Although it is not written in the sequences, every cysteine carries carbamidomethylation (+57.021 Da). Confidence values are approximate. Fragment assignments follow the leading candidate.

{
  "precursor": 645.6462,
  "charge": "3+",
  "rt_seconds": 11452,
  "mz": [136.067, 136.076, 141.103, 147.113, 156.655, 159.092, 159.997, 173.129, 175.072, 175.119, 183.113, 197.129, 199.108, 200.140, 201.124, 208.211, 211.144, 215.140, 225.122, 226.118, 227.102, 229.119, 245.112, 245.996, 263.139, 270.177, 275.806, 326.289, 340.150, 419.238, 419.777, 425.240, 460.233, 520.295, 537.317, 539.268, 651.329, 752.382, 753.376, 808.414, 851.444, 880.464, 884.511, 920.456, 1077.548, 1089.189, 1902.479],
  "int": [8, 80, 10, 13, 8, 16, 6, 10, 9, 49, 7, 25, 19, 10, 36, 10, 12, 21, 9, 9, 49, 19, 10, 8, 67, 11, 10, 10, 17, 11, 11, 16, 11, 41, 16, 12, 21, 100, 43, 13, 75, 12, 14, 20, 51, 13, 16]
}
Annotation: y1 = 175.119 | a2 = 215.140 | b2-H2O = 225.122 | b3-H2O = 340.150 | y3 = 419.238 | y4 = 520.295 | y9++ = 539.268 | y5 = 651.329 | y6 = 752.382 | y7 = 851.444 | y9 = 1077.548
Possible identities:
#1 ELDLSDANPEVTMTMLR - fairly high
Intensity explained: 38%
Bond coverage: 7 of 16
Precursor neutral mass: 1933.917 Da

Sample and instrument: Sampled organism(s): Homo sapiens. The sample: material: colon mucosa biopsy (sigmoid); clinical group: ulcerative colitis (non-inflamed tissue); method: nanoLC C18, Q Exactive Plus, positive DDA, label-free. Digestion of the proteins employed trypsin. The peptide ions were fragmented by HCD.